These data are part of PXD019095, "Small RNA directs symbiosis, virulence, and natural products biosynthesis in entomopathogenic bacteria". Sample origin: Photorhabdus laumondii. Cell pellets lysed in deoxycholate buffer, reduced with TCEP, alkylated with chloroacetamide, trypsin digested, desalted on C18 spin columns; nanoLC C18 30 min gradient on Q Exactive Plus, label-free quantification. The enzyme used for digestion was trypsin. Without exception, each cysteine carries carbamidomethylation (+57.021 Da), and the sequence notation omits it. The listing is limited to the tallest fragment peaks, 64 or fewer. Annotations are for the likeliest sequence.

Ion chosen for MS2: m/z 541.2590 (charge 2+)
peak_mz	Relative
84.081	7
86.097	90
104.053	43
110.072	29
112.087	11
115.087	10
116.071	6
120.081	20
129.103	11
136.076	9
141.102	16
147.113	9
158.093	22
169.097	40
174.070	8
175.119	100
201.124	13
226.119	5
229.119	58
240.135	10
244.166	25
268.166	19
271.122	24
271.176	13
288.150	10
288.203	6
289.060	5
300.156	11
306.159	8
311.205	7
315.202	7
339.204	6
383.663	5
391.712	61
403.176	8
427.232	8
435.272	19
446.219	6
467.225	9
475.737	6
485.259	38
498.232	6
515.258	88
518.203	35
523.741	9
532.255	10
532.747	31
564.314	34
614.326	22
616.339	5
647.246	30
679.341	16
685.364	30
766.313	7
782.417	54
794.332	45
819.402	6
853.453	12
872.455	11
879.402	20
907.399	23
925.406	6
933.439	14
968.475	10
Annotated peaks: 175.12 y1 +R, 288.20 y2 +L, 435.27 y3 +F, 564.31 y4 +E, 679.34 y5 +D, 475.74 y7²⁺ +RD, 288.15 b2 +MR, 403.18 b3 +D, 518.20 b4 +D, 647.25 b5 +E, 907.40 b7 +FL, 158.09 y1-NH3, 271.18 y2-NH3, 933.44 y7-NH3, 467.23 y7-NH3²⁺, 271.12 b2-NH3, 879.40 a7, 532.26 prec-H2O²⁺, 532.75 prec-NH3²⁺, 86.10 immonium L/I, 104.05 immonium M, 112.09 immonium R-NH3, 120.08 immonium F
First choice: MRDDEFLR 99%
Modifications: none
Formula: C45H72N14O15S
Error: +1.1 ppm
Share of listed intensity explained: 44%
Bond coverage: 7 of 7
Species: Photorhabdus laumondii
Precursor neutral mass: 1080.503 Da
Order not fixed by the main ion series: none
Further peaks fit a co-eluting peptide: LDAPAVPNER/2 at m/z 541.29, with 229.12 b2, 300.16 b3, 515.26 y4, 614.33 y5, 685.36 y6, 782.42 y7, 853.45 y8, 968.48 y9